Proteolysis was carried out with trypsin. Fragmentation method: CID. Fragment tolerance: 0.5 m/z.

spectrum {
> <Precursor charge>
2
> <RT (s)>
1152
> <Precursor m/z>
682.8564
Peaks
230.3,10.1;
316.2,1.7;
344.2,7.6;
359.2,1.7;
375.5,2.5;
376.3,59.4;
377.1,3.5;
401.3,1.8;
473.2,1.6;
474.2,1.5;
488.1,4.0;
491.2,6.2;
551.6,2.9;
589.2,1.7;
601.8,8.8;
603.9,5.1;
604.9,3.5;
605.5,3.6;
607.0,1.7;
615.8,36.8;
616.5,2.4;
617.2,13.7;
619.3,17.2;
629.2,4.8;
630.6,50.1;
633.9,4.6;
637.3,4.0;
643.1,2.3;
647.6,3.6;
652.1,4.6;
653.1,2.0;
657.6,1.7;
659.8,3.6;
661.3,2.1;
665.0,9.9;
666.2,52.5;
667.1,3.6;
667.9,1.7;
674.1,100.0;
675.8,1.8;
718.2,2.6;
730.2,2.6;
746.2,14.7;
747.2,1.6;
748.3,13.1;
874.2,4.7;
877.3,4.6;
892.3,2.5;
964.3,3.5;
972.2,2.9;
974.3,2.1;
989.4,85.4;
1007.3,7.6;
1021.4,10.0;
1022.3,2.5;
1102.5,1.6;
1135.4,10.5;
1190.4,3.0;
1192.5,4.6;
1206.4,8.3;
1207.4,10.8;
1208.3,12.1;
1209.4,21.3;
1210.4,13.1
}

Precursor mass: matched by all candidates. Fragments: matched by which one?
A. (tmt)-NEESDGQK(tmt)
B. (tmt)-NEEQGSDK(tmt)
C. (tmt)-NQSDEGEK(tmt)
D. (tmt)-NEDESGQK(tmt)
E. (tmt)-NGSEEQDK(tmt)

E - (tmt)-NGSEEQDK(tmt). The b and y ions that match come to 7 for A, 10 for B, 5 for C, 6 for D and 14 for E.

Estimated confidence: high
Peak identities: 344.2 (b1); 376.3 (y1); 377.1 (y1 M+1); 488.1 (b3); 491.2 (y2); 617.2 (b4); 619.3 (y3); 674.1 (precursor-H2O 2+); 718.2 (a5); 746.2 (b5); 747.2 (b5 M+1); 748.3 (y4); 874.2 (b6); 877.3 (y5); 964.3 (y6); 972.2 (b7-NH3); 989.4 (b7); 1021.4 (y7); 1022.3 (y7 M+1)